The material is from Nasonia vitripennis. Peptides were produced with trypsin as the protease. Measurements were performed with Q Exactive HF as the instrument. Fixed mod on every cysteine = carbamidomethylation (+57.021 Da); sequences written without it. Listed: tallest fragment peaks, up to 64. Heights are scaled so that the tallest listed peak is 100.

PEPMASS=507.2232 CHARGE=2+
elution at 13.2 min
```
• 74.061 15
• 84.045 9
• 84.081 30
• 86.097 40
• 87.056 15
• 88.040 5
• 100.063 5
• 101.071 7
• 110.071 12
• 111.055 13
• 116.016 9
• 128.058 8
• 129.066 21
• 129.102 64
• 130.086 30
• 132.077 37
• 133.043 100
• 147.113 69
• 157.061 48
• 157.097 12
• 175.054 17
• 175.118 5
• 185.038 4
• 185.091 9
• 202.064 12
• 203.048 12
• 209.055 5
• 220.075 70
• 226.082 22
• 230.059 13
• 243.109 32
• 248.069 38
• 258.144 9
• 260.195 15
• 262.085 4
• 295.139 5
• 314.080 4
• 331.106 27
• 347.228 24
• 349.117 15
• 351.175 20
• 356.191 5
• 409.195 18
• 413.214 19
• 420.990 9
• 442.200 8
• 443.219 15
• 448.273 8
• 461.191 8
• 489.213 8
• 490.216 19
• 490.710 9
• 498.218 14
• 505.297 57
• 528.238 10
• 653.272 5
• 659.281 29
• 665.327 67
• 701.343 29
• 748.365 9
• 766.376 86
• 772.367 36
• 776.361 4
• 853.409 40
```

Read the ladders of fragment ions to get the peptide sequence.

The neutral mass is 1012.432 Da for the 2+ precursor at m/z 507.2232.

y series, read from the C-terminus, beginning at water plus a proton (19.018):
y1 147.113: +128.095 = K
y2 260.195: +113.082 = L/I
y3 347.228: +87.033 = S
y4 448.273: +101.045 = T
y5 505.297: +57.024 = G
y6 665.327: +160.030 = C(+57.02)
y7 766.376: +101.049 = T
y8 853.409: +87.033 = S
From the last y ion up to MH+: 160.03 = C(+57.02)

b ions read from the N-terminal end; the starting point is a proton (1.007):
b2 248.069: +247.062 = possibly C(+57.02) + S (order not shown)
b3 349.117: +101.048 = T

CSTCGTSLK matches; calculated mass 1012.432 Da. The steps do not tell L from I, so the letters chosen there are not shown by the ladders.

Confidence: almost certain
Assignments: 74.06 imm. T; 84.08 imm. K-NH3; 86.10 imm. L/I; 129.10 y(1)-H2O; 130.09 y(1)-NH3; 133.04 a(1); 147.11 y(1); 220.08 a(2); 230.06 b(2)-H2O; 248.07 b(2); 260.20 y(2); 262.09 internal TC; 331.11 b(3)-H2O; 347.23 y(3); 349.12 b(3); 448.27 y(4); 498.22 parent-H2O(2+); 505.30 y(5); 665.33 y(6); 748.37 y(7)-H2O; 766.38 y(7); 853.41 y(8)